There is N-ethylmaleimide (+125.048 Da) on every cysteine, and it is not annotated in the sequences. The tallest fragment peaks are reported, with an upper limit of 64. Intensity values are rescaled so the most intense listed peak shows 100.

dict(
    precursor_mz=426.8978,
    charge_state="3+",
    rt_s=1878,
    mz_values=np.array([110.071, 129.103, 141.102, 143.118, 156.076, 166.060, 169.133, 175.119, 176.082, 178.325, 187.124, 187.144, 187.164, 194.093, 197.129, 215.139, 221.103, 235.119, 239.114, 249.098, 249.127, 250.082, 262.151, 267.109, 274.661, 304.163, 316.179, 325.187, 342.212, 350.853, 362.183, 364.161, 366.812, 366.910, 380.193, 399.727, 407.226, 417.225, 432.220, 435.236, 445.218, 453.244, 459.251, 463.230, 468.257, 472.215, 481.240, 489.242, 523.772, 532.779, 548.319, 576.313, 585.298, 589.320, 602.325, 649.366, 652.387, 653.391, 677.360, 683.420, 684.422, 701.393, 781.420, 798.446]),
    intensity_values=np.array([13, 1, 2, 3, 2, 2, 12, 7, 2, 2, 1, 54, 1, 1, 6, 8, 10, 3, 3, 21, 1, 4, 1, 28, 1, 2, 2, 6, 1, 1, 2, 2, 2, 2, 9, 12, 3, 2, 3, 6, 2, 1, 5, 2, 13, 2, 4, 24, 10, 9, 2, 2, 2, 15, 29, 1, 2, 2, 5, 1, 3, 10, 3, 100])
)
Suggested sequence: TLEHPVLGQER
Assignment confidence: almost certain
Mods: none; Chemical formula: C55H91N17O18; Backbone bonds with an ion: 10 of 10; Observed mass: 1277.672 Da; Order not fixed by the main ion series: none
Marked peaks:
110.071: H immonium
175.119: y1
187.144: a2
197.129: b2-18
215.139: b2
235.119: internal HP
239.114: internal EH-28
249.098: internal EH-18
267.109: internal EH
304.163: y2
362.183: internal LEH-18
364.161: internal EHP
380.193: internal LEH
399.727: y7(2+)
432.220: y3
453.244: a4
459.251: y8-18(2+)
463.230: b4-18
468.257: y8(2+)
472.215: y4-17
481.240: b4
489.242: y4
523.772: y9-18(2+)
532.779: y9(2+)
585.298: y5-17
589.320: y10(2+)
602.325: y5
649.366: a6
677.360: b6
701.393: y6
781.420: y7-17
798.446: y7

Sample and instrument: The study's record names Yarrowia lipolytica and Rhodotorula toruloides. Conditions of this sample: strain: IFO0880; material: cells; method: label-free data-dependent acquisition, Orbitrap Fusion Lumos. Digestion was done with trypsin. Fragmentation method: HCD.